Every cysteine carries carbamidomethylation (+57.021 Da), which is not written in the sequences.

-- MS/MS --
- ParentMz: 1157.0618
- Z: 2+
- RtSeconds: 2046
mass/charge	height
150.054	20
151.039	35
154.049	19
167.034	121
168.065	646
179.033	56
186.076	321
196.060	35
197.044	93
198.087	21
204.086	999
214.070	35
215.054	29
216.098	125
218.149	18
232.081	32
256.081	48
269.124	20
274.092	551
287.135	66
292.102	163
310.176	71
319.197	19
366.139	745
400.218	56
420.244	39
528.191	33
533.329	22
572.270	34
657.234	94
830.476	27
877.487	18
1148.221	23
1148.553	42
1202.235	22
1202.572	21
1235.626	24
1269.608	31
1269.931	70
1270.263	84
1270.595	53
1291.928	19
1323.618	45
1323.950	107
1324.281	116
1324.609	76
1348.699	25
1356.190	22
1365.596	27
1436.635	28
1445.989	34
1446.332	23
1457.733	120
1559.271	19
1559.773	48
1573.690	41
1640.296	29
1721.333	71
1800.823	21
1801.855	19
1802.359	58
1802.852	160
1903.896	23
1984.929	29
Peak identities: 198.087 b(2)-18; 216.098 b(2); 269.124 b(3)-18; 287.135 b(3); 310.176 y(2); 400.218 b(4); 572.270 y(4); 877.487 b(8); 1148.553 precursor-17^2; 1365.596 y(12); 1436.635 y(13); 1573.690 y(14); 1800.823 y(16)
Suggested sequence: NTAIINIHAGSCSSTTIFDYK
ID confidence: fairly confident
Modified residues: only the fixed ones; Calculated monoisotopic mass: 2312.1107 Da; Error: -0.7 ppm; Share of listed intensity explained: 9%; Cleavages seen: 9 of 20; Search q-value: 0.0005; Measured neutral mass: 2312.109 Da; Stretches of unproven order: N1-T2, N6-I7, G10-I17, F18-D19, Y20-K21

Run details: The protein sample was treated with trypsin for digestion. Fragmentation: HCD.